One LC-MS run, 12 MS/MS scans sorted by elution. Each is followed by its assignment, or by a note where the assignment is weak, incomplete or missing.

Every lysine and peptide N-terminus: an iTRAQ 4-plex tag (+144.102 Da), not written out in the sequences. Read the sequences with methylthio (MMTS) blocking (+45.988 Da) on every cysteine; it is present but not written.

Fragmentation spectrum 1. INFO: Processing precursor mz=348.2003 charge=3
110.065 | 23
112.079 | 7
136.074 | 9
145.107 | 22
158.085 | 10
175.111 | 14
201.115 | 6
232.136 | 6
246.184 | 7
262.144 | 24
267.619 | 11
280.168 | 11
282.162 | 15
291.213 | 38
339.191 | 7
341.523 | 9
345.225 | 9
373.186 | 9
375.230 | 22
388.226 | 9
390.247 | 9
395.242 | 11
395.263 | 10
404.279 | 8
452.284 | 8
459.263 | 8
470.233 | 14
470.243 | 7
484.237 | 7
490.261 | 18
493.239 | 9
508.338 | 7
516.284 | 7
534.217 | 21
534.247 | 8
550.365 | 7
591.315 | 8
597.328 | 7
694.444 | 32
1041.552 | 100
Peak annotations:
y3 375.230
y4 490.261
y5 591.315
b2 339.191
cleaved tag 145.107
Top hit: HGITDLSR
ID confidence: likely
Other possibilities: none

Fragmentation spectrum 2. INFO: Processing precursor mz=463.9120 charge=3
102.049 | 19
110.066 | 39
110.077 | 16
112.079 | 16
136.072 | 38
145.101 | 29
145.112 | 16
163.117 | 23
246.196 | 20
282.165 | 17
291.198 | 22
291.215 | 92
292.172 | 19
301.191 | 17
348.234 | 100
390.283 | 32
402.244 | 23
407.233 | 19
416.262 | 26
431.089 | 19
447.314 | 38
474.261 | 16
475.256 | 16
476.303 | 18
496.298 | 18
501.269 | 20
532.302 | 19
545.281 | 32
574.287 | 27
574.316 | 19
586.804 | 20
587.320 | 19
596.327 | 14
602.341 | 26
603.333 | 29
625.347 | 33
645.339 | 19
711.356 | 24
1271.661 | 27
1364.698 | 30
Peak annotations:
y4 416.262
b1 282.165
b3 496.298
b4 625.347
Top hit: HLTEYGEAGLR
ID confidence: possible
Other possibilities: none

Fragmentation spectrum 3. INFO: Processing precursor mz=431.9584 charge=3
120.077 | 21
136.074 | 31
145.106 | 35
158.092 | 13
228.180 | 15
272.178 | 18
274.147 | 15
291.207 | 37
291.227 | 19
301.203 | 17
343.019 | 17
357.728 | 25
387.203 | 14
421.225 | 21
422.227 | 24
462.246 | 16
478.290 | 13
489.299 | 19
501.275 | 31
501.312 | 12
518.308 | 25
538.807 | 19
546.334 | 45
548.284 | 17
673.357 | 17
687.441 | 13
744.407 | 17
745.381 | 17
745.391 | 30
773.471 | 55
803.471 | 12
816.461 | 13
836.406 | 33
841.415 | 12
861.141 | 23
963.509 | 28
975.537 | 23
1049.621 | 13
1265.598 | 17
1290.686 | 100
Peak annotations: none made
Top hit: unknown

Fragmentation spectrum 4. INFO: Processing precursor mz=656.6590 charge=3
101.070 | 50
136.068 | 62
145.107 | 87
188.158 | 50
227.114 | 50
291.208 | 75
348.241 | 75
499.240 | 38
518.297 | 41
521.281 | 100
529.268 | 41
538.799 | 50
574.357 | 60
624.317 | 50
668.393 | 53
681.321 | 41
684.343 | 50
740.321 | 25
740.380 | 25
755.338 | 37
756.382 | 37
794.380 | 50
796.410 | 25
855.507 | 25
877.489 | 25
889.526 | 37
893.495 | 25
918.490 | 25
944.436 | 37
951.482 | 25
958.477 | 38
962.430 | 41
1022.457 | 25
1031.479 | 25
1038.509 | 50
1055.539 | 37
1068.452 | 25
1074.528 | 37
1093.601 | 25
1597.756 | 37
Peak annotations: none made
Top hit: no confident match

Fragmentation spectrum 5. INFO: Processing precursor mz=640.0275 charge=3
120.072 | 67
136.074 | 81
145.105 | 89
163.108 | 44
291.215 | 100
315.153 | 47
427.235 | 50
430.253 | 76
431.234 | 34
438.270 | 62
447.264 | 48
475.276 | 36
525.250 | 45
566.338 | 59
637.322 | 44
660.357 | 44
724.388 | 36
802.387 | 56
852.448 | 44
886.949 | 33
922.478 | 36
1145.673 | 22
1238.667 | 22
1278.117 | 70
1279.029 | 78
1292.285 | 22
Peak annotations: none made
Top hit: unassigned

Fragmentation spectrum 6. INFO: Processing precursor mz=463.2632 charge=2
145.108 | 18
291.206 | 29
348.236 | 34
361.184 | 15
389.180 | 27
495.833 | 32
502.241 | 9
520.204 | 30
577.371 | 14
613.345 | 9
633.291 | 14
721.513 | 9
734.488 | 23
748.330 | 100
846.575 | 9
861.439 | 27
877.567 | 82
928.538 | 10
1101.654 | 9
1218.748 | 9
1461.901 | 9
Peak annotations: none made
Top hit: unassigned

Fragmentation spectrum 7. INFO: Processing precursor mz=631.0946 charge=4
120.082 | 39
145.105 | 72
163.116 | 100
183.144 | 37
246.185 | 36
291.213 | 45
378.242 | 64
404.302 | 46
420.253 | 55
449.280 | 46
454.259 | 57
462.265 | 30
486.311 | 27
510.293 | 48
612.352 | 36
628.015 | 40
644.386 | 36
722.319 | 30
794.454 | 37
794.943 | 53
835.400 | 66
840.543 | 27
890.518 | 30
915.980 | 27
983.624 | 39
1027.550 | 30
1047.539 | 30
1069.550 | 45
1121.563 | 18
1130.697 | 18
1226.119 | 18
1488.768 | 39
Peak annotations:
y1 291.213
y2 420.253
y6 835.400
y8 1047.539
b6²⁺ 510.293
b11²⁺ 794.454
Top hit: KYLDNPLNIDLVGDQDEK
ID confidence: probable
Other possibilities: none
Bond coverage: 6 of 17
Order not shown by the fragments: K1-P6, L7-D10, G13-D16

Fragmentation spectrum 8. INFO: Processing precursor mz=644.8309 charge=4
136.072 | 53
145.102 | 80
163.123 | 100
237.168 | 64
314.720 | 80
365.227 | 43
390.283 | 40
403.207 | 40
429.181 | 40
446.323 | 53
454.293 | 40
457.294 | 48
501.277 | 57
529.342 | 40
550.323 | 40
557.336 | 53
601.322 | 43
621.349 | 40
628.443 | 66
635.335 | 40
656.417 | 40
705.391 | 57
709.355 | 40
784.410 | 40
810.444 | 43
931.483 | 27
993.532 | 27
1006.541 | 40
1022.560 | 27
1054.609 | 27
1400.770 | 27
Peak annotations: none made
Top hit: unknown

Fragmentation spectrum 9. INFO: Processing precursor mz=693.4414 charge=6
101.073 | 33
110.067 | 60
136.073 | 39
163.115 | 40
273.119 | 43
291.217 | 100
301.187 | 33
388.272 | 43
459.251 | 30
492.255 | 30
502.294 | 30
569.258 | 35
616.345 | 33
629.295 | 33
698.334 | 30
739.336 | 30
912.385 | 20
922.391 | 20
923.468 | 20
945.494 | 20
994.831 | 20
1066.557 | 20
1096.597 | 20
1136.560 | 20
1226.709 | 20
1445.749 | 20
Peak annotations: none made
Top hit: unidentified

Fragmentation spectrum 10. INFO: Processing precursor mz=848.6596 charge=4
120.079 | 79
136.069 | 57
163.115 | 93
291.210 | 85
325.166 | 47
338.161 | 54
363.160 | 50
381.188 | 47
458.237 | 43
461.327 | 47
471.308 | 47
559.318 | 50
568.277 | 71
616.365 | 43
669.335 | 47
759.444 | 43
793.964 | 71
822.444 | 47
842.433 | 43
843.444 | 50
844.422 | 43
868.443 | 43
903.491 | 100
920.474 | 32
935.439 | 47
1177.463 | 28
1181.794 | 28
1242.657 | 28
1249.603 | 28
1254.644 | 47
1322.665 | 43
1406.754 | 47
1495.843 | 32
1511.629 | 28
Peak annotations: none made
Top hit: none found

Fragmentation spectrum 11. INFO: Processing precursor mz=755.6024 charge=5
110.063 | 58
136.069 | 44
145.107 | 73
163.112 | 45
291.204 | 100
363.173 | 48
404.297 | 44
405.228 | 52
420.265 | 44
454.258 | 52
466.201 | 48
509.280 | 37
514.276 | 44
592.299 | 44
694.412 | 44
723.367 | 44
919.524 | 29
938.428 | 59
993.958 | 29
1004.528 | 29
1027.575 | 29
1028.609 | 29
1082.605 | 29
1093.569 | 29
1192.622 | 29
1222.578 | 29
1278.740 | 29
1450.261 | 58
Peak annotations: none made
Top hit: unknown

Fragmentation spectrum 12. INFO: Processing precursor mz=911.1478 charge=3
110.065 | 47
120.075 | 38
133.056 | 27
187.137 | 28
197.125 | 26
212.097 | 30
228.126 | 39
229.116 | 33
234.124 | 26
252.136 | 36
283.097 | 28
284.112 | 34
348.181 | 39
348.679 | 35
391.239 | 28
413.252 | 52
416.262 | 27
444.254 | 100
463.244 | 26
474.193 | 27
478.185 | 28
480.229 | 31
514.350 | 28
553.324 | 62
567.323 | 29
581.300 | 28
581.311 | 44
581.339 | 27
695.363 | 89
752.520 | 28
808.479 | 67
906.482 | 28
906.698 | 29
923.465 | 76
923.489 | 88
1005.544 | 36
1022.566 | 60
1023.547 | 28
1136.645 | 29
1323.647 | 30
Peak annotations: none made
Top hit: no confident match

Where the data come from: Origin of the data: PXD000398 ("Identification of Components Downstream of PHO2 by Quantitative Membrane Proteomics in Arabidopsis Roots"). The origin of the sample is Arabidopsis thaliana. Sample details: material: root; fraction: SCX fraction 48. The protease used was trypsin. What were the spectra measured on? TripleTOF 5600.